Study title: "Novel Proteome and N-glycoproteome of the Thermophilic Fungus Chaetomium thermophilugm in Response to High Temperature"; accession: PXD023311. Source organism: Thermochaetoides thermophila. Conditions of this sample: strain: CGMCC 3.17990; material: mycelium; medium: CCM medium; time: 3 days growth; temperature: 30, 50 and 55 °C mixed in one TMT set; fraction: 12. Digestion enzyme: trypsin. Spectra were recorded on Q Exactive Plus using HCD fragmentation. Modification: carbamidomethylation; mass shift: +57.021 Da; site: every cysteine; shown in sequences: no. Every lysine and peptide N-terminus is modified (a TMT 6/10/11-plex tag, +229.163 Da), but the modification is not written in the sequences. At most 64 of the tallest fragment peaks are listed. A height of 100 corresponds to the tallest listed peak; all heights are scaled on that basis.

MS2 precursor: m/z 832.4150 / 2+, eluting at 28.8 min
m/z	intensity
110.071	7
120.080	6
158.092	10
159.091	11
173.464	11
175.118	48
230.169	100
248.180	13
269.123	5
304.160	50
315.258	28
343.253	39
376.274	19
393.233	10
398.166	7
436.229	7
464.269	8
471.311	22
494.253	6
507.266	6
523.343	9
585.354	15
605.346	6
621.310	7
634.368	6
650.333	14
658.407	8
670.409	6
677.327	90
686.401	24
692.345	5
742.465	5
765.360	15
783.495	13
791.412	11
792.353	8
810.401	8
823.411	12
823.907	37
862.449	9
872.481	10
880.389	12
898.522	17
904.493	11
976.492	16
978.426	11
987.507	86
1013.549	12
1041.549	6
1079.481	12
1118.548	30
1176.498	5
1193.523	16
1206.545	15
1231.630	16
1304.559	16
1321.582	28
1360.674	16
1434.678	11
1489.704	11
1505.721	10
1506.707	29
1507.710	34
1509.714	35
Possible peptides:
1. IQNTWDMLEER (99%)
Molecular formula: C69[13C]4H115N18[15N]O23S; Calculated mass: 1662.8238 Da; Precursor error: -5.0 ppm; Intensity explained: 64%; Protein match: Tyrosine--tRNA ligase (CTHT_0059090, G0SD63); Location: 64-74; Protein's organism: Chaetomium thermophilum
Peaks accounted for:
110.071	7	?
120.080	6	?
158.092	10	y1-NH3
159.091	11	imm. W
173.464	11	?
175.118	48	y1
230.169	100	whole tag
248.180	13	?
269.123	5	?
304.160	50	y2
315.258	28	a1
343.253	39	b1
376.274	19	?
393.233	10	?
398.166	7	?
436.229	7	?
464.269	8	?
471.311	22	b2
494.253	6	?
507.266	6	?
523.343	9	?
585.354	15	b3
605.346	6	?
621.310	7	?
634.368	6	?
650.333	14	?
658.407	8	a4
670.409	6	?
677.327	90	y5
686.401	24	b4
692.345	5	?
742.465	5	?
765.360	15	?
783.495	13	?
791.412	11	?
792.353	8	y6
810.401	8	?
823.411	12	parent-H2O(2+)
823.907	37	parent-NH3(2+)
862.449	9	?
872.481	10	b5
880.389	12	?
898.522	17	?
904.493	11	?
976.492	16	?
978.426	11	y7
987.507	86	b6
1013.549	12	?
1041.549	6	?
1079.481	12	y8
1118.548	30	b7
1176.498	5	y9-NH3
1193.523	16	y9
1206.545	15	?
1231.630	16	b8
1304.559	16	y10-NH3
1321.582	28	y10
1360.674	16	b9
1434.678	11	?
1489.704	11	b10
1505.721	10	?
1506.707	29	?
1507.710	34	?
1509.714	35	?